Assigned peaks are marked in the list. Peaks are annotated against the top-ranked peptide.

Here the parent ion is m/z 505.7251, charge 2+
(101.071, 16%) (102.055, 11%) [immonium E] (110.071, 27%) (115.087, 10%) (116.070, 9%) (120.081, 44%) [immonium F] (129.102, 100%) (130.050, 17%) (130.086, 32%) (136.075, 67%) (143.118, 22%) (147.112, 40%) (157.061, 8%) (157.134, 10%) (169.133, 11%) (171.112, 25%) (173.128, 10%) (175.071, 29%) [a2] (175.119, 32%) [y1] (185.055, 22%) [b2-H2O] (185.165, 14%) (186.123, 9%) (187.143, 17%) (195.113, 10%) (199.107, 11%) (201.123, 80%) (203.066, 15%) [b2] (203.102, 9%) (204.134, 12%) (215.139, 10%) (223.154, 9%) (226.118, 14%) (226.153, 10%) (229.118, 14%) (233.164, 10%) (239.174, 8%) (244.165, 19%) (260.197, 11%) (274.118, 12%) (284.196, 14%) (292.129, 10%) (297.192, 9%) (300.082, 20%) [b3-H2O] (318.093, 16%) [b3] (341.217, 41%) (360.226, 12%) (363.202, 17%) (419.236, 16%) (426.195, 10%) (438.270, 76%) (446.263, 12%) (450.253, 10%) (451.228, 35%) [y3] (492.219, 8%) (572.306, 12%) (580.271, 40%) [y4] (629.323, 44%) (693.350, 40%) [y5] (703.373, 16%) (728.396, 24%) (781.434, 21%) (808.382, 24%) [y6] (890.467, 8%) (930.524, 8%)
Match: DSDLEFER
Est. probability: 0.99
PTMs: none
Molecular formula: C42H63N11O18
Explained intensity: 24%
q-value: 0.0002

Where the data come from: The sample was prepared from Drosophila melanogaster. The proteins underwent trypsin digestion. Instrument used: Q Exactive. Fragmentation used: HCD.